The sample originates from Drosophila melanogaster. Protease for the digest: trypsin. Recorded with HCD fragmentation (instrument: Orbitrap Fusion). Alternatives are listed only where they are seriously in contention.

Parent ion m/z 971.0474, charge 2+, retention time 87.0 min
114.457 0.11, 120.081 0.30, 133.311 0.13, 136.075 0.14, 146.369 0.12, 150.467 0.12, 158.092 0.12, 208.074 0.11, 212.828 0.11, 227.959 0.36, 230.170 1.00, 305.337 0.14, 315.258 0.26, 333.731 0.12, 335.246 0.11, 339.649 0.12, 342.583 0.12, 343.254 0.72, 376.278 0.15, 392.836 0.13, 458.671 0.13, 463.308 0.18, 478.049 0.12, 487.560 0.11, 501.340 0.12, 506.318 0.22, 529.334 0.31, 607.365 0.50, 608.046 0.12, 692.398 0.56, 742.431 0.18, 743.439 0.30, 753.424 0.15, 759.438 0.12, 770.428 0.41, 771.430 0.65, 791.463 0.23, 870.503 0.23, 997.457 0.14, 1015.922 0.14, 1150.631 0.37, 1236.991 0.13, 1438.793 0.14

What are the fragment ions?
{"y1": 376.278, "y2": 463.308, "y8": 1150.631, "b1": 343.254, "b2": 529.334, "b3": 692.398, "b4": 791.463, "b5-H2O": 870.503, "a1": 315.258, "a2": 501.340, "immonium Y": 136.075, "tag ion": 230.170}

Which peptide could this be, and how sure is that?
(+229.16)-LWYVPINYAESK(+229.16)
Confidence in the match: 0.99

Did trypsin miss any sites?
No.